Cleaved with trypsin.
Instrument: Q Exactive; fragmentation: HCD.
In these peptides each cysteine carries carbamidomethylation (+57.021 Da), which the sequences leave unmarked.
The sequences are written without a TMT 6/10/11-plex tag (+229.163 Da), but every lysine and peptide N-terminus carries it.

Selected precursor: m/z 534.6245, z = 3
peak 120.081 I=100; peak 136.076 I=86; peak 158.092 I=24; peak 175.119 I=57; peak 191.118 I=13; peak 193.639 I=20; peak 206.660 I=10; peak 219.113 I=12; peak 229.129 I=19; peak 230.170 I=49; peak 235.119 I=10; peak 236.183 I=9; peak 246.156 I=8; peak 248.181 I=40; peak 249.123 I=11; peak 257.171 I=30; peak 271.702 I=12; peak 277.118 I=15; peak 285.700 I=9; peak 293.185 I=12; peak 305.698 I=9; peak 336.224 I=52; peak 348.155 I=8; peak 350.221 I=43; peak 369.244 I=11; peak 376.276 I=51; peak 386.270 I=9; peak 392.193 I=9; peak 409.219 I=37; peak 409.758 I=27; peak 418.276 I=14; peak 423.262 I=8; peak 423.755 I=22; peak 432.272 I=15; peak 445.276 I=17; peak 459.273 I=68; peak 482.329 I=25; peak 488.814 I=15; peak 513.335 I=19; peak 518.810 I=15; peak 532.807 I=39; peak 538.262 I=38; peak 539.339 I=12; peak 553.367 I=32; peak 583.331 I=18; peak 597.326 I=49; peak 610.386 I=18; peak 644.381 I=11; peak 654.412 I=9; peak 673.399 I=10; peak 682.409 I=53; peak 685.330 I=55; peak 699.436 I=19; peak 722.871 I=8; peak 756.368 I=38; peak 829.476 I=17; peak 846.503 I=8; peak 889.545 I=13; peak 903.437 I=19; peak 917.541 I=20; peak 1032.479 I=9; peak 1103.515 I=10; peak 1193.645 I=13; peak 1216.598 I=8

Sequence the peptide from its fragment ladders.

Precursor at m/z 534.6245 and 3+, hence neutral mass 1600.852 Da.

The y-ion series, read from the C-terminus, with a start of 19.018 (water plus a proton):
y1 175.119: +156.101 = R
y2 246.156: +71.037 = A
y3 409.219: +163.063 = Y
y4 538.262: +129.043 = E
y5 685.330: +147.068 = F
y6 756.368: +71.038 = A
y7 903.437: +147.069 = F
y8 1032.479: +129.042 = E
y9 1103.515: +71.036 = A
y10 1216.598: +113.083 = L/I
From the last y ion up to MH+: 385.26 = R with the terminal +229.16

b ions, from the N-terminus, starting at a proton (1.007):
b1 386.270: +385.263 = R with the terminal +229.16
b(n) 699.436: +313.166 = residues left unassigned
b(n) 846.503: +147.067 = F
b(n) 917.541: +71.038 = A
b(n) 1193.645: +276.104 = possibly E + F (order not shown)
Taking water and the last b ion from MH+ leaves 390.20 = residues left unassigned

The spectrum matches RIAEFAFEYAR, whose calculated mass is 1600.856 Da. The masses do not tell L from I, so that choice is not read from the ladders.

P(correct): 99%
Assignments: F immonium 120.081; Y immonium 136.076; y1-NH3 158.092; y1 175.119; internal-FA-CO 191.118; b1(2+) 193.639; internal-FA 219.113; y2-NH3 229.129; cleaved tag 230.170; y2 246.156; internal-EF-CO 249.123; internal-EF 277.118; b3(2+) 285.700; internal-AEF 348.155; b4(2+) 350.221; b1 386.270; y3-NH3 392.193; y3 409.219; b5(2+) 423.755; b6(2+) 459.273; b2-NH3 482.329; b7(2+) 532.807; y4 538.262; b3-NH3 553.367; b8(2+) 597.326; b4-NH3 682.409; y5 685.330; b4 699.436; y6 756.368; b5-NH3 829.476; b5 846.503; a6 889.545; y7 903.437; b6 917.541; y8 1032.479; y9 1103.515; b8 1193.645; y10 1216.598